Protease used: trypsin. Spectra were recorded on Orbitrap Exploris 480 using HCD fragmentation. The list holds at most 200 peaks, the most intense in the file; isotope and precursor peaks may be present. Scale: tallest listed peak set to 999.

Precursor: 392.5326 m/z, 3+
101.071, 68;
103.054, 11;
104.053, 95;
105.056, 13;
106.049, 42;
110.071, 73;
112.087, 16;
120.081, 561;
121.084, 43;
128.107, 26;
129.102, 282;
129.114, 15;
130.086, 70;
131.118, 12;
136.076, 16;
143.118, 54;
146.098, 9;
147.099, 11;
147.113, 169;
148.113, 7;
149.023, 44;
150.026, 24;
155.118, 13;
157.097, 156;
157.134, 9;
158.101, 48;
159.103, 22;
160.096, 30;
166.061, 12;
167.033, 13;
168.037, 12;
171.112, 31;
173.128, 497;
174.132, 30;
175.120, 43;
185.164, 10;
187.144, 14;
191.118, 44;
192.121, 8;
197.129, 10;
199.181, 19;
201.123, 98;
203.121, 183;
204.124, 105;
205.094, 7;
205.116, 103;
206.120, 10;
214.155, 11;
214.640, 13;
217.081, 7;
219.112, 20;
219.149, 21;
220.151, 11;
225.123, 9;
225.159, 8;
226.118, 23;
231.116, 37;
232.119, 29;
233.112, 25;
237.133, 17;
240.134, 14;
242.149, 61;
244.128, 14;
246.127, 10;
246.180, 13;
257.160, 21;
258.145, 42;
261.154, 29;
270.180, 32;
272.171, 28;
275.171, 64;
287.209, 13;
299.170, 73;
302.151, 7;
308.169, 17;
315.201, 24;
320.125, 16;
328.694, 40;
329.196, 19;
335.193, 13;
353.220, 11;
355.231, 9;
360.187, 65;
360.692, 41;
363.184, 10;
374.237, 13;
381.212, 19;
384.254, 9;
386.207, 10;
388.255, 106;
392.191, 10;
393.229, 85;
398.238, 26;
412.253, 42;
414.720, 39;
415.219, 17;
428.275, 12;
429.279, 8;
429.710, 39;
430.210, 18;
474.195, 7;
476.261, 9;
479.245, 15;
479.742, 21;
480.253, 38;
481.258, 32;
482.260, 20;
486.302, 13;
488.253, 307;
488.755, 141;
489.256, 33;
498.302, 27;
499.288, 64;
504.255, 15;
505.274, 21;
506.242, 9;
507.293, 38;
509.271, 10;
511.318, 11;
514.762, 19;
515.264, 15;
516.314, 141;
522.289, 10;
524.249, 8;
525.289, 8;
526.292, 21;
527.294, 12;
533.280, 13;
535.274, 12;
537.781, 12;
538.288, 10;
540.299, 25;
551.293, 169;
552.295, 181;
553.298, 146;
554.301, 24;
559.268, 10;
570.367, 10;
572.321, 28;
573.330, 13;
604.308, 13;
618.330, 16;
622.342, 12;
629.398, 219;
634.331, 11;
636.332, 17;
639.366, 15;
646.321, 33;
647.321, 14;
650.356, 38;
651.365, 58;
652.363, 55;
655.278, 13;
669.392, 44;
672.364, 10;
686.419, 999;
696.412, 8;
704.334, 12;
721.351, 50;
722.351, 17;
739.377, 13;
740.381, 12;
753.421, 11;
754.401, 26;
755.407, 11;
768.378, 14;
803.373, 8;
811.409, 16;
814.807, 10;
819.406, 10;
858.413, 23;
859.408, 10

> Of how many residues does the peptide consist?
10 residues long.

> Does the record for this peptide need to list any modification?
None.

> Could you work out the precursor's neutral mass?
In daltons, 1174.576, from (m/z − 1.00728) × 3.

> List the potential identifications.
#1 FAVHSEMLNK: near certain

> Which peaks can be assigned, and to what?
120.08: immonium F; 488.25: y4-17; 129.10: y1-18; 147.11: y1; 104.05: immonium M; 110.07: immonium H; 130.09: y1-17; 721.35: y6; 191.12: a2; 121.08: immonium F isotope; 429.71: y7^2+; 489.26: y4-17 isotope; 261.15: y2; 858.41: y7; 505.27: y4; 219.11: b2; 514.76: y9^2+; 430.21: y7^2+ isotope; 722.35: y6 isotope; 308.17: internal AVH; 515.26: y9^2+ isotope; 479.25: y8^2+; 244.13: y2-17; 374.24: y3; 105.06: immonium M isotope; 704.33: y6-17; 634.33: y5; 506.24: b9-18^2+; 192.12: a2 isotope
Probable second peptide in the scan: MVATFGR/2 at m/z 391.20, with 175.12: y1; 231.12: b2; 302.15: b3; 480.25: y4; 551.29: y5; 650.36: y6